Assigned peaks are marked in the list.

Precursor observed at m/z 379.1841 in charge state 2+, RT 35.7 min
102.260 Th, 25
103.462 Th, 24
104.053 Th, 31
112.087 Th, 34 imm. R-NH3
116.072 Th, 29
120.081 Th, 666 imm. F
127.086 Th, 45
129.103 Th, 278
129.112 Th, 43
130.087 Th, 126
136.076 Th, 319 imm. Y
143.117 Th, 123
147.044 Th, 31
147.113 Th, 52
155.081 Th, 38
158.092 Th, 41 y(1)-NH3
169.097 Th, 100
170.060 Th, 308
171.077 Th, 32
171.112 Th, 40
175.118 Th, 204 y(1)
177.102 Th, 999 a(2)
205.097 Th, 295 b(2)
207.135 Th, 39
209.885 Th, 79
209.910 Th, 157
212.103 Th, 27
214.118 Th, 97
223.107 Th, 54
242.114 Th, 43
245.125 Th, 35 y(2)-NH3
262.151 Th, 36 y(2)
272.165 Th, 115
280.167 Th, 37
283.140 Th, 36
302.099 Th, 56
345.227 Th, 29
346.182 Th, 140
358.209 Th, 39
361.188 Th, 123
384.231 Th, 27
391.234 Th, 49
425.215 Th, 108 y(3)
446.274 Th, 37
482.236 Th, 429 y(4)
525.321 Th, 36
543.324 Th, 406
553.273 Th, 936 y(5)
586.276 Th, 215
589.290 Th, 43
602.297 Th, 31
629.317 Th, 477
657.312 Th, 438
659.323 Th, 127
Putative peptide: GFAGYSR
Est. probability: 0.99
Formula: C34H48N10O10 | Backbone bonds with an ion: 5 of 6 | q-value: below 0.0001 | Protein match: DNA translocase FtsK (BSQ49_11175, A0A3Q8CKY2) | Organism: Liquorilactobacillus hordei | Neutral mass: 756.354 Da

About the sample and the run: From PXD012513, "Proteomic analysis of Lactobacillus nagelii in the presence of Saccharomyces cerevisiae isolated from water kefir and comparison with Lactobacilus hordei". The sample: organism: Liquorilactobacillus hordei; strain: TMW 1.1822; material: whole culture cells; treatment: none (single culture); time: 10 hour; medium: water kefir medium. The protein sample was treated with trypsin for digestion. MS2 spectra: HCD, acquired on Q Exactive HF.